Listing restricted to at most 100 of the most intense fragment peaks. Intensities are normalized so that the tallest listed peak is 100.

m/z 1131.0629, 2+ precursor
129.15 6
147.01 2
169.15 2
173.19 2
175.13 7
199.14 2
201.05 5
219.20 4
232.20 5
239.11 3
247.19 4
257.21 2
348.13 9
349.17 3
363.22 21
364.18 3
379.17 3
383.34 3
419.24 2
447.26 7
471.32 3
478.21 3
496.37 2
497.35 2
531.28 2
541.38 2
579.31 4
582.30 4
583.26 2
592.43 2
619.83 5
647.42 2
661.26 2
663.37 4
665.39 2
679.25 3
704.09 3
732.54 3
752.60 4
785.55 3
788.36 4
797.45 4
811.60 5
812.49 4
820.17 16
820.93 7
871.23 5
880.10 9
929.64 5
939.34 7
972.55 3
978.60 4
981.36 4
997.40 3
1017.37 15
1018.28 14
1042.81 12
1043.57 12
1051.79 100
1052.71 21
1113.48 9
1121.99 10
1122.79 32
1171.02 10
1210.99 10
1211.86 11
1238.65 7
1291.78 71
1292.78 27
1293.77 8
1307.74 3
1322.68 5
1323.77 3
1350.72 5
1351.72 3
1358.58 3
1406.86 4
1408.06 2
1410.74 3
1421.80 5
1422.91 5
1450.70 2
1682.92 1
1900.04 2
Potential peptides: {"LLRNGQEVAVLEASSSEDMGR": 0.99}
Formula: C92H157N29O35S; Mass error: -0.2 ppm; Precursor neutral mass: 2260.111 Da
Assigned peaks:
  175.13 y1
  199.14 a2
  232.20 y2
  363.22 y3
  364.18 y3 isotope
  383.34 b3
  478.21 y4
  665.39 b6-NH3
  811.60 b7
  939.34 y9
  1121.99 prec-H2O++
  1322.68 b12
  1323.77 b12 isotope
  1450.70 y14

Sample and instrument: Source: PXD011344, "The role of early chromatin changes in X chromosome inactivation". The sample is from Mus musculus. Sample details: strain: TX1072 female embryonic stem cell line or derived clone; material: embryonic stem cell nuclear extract; extract: anti-FLAG immunoprecipitation, on-bead digest. Proteins were digested with trypsin. Instrument used: Orbitrap Fusion. Fragmentation used: HCD. MS2 resolution: low (0.5 m/z tolerance).